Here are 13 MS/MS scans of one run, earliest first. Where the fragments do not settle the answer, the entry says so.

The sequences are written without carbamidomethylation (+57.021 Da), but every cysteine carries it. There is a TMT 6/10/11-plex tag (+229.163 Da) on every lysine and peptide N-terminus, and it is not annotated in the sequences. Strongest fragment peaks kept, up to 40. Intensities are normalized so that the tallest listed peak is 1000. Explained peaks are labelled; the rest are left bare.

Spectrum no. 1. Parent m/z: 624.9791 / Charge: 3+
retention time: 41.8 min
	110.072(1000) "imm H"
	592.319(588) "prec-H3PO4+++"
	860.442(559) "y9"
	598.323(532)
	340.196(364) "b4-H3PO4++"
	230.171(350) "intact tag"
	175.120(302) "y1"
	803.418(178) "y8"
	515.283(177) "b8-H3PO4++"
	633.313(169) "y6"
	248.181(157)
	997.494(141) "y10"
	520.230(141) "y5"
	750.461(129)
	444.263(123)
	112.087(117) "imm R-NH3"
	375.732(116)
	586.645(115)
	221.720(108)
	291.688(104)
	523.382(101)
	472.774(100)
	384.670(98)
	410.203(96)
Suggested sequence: RSHS(+79.97)VHGGLLGAGCR (0.65); or RS(+79.97)HSVHGGLLGAGCR (0.30)

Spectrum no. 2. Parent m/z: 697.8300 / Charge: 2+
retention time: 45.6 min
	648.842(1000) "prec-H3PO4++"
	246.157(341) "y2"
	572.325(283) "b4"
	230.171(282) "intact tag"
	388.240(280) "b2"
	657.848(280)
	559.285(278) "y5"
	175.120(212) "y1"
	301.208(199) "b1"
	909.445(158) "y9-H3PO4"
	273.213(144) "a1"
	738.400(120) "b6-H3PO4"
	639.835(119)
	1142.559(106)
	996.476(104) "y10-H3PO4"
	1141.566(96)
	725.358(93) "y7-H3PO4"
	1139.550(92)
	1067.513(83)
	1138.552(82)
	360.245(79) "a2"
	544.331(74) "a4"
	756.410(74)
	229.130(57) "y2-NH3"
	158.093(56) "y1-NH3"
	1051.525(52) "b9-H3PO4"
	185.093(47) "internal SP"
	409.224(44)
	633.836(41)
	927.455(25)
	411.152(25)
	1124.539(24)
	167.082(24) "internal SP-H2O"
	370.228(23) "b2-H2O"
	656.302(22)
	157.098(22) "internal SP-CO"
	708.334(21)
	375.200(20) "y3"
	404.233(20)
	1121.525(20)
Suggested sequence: ASPSPS(+79.97)PSEAR (0.95)
Monoisotopic mass: 1393.6442 Da
Intensity explained: 77%
Cleavages seen: 7 of 10
Order not shown by the fragments: P3-S4, P5-S6, P7-S8

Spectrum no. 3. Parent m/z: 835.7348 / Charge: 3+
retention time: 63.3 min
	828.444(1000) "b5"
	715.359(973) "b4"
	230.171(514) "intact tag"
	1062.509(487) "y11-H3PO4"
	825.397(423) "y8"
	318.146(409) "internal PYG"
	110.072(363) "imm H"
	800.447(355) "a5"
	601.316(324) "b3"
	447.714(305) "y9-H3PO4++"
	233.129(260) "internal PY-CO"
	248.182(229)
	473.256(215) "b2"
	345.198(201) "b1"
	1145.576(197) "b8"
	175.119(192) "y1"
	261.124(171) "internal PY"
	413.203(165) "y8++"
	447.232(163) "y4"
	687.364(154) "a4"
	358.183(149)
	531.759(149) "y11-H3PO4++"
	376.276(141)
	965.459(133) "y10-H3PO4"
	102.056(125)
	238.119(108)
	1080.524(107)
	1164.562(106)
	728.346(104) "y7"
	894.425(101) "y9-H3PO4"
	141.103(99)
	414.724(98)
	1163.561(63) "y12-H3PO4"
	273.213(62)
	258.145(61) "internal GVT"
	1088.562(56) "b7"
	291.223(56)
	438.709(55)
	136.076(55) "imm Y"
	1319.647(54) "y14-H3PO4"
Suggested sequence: DQQNLPYGVTPAS(+79.97)PSGHSQGR (0.99)
Monoisotopic mass: 2504.1648 Da
Intensity explained: 85%
Cleavages seen: 11 of 20
Order not shown by the fragments: P6-Y7, V9-S13, S15-H17, S18-G20

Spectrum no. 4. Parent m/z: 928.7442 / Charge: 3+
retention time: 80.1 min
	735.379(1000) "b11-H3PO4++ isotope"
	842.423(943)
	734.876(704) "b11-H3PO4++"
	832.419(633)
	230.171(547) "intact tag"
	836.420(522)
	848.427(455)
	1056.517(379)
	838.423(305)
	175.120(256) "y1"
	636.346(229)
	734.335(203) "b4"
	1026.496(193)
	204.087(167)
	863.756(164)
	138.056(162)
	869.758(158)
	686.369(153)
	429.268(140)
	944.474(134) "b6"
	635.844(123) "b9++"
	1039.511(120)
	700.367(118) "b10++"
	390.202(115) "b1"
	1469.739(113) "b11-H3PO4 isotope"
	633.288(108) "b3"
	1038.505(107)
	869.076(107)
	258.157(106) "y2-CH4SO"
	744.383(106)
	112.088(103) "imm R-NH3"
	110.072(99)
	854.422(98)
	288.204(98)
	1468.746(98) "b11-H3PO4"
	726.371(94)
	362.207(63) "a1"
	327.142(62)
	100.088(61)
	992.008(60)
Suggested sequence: CENTPLIGRES(+79.97)PPPSYTS(+79.97)SM(+15.99)R (0.25); or CENTPLIGRES(+79.97)PPPSYTSS(+79.97)M(+15.99)R (0.20); or CENTPLIGRES(+79.97)PPPS(+79.97)YTSSM(+15.99)R (0.15); or CENTPLIGRES(+79.97)PPPSYT(+79.97)SSM(+15.99)R (0.15)

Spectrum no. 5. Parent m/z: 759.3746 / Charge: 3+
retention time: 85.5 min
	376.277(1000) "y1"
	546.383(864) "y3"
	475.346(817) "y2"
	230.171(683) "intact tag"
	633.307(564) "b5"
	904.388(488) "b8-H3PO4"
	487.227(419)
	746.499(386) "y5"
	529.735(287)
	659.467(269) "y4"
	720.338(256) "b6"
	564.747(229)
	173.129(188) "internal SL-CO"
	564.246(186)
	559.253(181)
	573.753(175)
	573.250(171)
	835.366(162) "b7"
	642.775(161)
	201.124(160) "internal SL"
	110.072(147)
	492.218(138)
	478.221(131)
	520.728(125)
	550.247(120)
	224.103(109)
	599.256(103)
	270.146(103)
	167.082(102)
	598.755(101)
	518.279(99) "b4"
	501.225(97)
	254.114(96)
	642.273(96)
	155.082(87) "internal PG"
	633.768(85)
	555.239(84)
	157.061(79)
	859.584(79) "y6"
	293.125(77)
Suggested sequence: GSSGDSDS(+79.97)PGSSSLSLAVK (0.99)
Monoisotopic mass: 2275.0986 Da
Intensity explained: 63%
Cleavages seen: 10 of 18
Order not shown by the fragments: G1-G4, S8-S13

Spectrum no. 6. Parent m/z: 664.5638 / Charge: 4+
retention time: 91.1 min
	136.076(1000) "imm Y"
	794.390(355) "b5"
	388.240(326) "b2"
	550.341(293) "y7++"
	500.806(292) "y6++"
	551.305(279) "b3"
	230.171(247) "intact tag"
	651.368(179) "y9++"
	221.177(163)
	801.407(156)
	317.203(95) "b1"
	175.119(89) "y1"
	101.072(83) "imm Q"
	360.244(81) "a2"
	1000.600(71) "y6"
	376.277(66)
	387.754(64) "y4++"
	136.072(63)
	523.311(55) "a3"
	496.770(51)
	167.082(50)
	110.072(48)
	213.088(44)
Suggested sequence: SAYQDYDS(+79.97)DSDVPEELKR (0.80); or SAYQDY(+79.97)DSDSDVPEELKR (0.15)

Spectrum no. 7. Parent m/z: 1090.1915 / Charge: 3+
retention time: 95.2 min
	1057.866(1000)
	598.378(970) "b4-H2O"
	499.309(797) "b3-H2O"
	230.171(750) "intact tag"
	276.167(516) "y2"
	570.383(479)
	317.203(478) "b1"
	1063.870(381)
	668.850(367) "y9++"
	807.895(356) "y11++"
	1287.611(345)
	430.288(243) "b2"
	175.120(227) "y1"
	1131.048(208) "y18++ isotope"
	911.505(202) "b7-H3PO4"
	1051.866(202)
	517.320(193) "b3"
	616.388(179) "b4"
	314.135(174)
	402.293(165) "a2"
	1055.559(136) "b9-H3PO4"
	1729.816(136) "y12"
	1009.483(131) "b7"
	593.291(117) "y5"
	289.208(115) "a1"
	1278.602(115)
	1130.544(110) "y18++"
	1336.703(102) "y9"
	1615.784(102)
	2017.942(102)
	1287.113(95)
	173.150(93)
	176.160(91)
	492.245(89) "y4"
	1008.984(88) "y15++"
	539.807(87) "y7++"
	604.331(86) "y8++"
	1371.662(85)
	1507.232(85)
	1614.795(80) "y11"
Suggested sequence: SLSVPT(+79.97)DSGVTSVDYDEEQKTSETR (0.95)
Monoisotopic mass: 3267.5437 Da
Intensity explained: 67%
Cleavages seen: 15 of 24
Order not shown by the fragments: P5-D7, S8-V10, T11-V13, Y15-D16, Q19-K20, S22-E23

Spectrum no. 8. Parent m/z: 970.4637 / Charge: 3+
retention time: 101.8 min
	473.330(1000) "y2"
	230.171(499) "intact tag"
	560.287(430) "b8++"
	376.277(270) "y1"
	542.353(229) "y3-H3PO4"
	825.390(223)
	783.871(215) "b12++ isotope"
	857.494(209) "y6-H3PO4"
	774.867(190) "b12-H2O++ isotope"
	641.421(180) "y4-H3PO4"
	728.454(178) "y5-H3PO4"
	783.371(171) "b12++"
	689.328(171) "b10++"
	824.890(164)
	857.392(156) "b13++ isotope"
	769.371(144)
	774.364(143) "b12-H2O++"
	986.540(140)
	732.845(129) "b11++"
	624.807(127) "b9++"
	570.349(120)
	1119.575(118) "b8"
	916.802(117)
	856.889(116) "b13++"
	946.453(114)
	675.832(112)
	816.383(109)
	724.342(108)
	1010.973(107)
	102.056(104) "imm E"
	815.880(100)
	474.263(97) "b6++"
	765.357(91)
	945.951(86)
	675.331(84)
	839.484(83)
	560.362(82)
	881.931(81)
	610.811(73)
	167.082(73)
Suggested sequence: DRFGLEGDEESTM(+15.99)LEESVS(+79.97)PK (0.90); or DRFGLEGDEESTM(+15.99)LEES(+79.97)VSPK (0.05)
Monoisotopic mass: 2908.3455 Da
Intensity explained: 68%
Cleavages seen: 9 of 20
Order not shown by the fragments: D1-E6, G7-D8, L14-S19

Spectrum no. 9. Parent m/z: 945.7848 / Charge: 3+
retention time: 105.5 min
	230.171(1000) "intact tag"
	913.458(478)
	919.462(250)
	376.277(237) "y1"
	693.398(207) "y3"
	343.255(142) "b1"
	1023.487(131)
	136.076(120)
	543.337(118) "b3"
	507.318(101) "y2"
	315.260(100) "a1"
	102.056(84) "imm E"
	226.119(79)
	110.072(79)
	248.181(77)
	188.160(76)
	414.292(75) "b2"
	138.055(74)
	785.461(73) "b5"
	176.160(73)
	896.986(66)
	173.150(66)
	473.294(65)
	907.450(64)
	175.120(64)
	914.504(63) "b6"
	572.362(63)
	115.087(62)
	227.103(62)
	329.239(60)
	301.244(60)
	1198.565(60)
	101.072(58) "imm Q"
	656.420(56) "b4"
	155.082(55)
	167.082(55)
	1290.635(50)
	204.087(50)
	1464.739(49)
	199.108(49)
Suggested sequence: IAELEEERSQGSTSNS(+79.97)DWMK (0.25); or IAELEEERSQGSTS(+79.97)NSDWMK (0.20); or IAELEEERSQGS(+79.97)TSNSDWMK (0.15); or IAELEEERSQGST(+79.97)SNSDWMK (0.15)

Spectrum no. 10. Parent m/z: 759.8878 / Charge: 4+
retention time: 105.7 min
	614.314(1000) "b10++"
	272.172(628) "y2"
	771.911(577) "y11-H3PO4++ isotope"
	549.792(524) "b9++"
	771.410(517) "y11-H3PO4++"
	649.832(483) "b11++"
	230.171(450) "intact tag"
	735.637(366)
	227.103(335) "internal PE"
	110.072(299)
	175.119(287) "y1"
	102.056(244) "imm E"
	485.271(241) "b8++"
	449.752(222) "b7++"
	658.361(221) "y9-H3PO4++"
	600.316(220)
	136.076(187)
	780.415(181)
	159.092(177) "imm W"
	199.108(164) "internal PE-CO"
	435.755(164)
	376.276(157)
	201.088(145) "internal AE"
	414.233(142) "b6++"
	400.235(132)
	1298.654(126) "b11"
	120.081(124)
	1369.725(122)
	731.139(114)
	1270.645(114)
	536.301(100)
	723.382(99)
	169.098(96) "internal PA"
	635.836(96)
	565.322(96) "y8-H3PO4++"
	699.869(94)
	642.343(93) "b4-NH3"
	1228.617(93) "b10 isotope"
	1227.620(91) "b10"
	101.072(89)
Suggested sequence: DRASPAAAEEAVPEWASCLKS(+79.97)PR (0.95); or DRASPAAAEEAVPEWAS(+79.97)CLKSPR (0.05)
Monoisotopic mass: 3035.4942 Da
Intensity explained: 72%
Cleavages seen: 8 of 22
Order not shown by the fragments: D1-A6, V12-S21

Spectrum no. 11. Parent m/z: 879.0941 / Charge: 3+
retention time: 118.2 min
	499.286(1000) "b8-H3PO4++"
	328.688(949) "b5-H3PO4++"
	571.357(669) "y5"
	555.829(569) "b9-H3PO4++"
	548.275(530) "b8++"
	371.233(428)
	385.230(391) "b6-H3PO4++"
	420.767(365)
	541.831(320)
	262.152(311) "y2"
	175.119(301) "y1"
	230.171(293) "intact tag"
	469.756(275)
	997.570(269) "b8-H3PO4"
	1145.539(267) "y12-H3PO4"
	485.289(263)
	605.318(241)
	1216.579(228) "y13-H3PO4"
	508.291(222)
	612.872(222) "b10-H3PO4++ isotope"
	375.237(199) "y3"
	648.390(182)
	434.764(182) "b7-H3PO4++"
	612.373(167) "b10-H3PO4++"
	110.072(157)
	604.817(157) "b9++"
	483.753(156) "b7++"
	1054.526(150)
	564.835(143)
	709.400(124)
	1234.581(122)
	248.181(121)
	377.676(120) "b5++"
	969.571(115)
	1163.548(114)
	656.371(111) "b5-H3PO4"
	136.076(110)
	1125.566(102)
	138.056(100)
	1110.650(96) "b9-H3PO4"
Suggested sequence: GRSGS(+79.97)IVELLAGGGSSCS(+79.97)PVLSR (0.70); or GRS(+79.97)GSIVELLAGGGSSCS(+79.97)PVLSR (0.10); or GRSGS(+79.97)IVELLAGGGSS(+79.97)CSPVLSR (0.10); or GRSGS(+79.97)IVELLAGGGS(+79.97)SCSPVLSR (0.05)

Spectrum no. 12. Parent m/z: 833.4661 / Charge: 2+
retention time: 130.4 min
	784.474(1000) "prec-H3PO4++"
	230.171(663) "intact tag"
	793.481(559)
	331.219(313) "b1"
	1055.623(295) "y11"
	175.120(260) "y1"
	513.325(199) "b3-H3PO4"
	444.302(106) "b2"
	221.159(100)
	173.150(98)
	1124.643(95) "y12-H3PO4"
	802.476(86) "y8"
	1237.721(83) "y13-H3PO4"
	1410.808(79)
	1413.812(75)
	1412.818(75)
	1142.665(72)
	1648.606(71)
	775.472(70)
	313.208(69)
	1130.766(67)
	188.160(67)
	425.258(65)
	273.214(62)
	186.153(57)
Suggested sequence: TLS(+79.97)GPVTGLLATAR (0.90)
Monoisotopic mass: 1664.9065 Da
Intensity explained: 66%
Cleavages seen: 5 of 13
Order not shown by the fragments: G4-V6, T7-A13

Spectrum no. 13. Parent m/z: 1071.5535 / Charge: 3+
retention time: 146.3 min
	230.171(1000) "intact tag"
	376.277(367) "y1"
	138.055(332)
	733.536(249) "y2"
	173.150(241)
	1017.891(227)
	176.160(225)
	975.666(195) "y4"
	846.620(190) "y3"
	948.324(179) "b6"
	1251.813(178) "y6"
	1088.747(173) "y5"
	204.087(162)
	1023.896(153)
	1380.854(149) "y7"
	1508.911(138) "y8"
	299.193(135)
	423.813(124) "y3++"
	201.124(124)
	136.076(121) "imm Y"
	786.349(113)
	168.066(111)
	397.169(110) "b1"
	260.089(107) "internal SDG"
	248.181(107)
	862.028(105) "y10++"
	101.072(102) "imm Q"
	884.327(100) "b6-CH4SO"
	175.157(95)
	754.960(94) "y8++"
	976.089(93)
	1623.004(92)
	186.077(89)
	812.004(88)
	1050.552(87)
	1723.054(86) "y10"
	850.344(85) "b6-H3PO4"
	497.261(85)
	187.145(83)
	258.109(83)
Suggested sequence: S(+79.97)M(+15.99)DSSDLSDGAVTLQEYLELKK (0.90)
Monoisotopic mass: 3211.6180 Da
Intensity explained: 59%
Cleavages seen: 11 of 21
Order not shown by the fragments: M2-D6, L7-V12, T13-L14

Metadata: The sample material stems from Mus musculus. Experimental condition: method: TMT labelled, phosphopeptide enrichment, LC-MS/MS. The proteins underwent trypsin digestion. MS/MS fragmentation: HCD.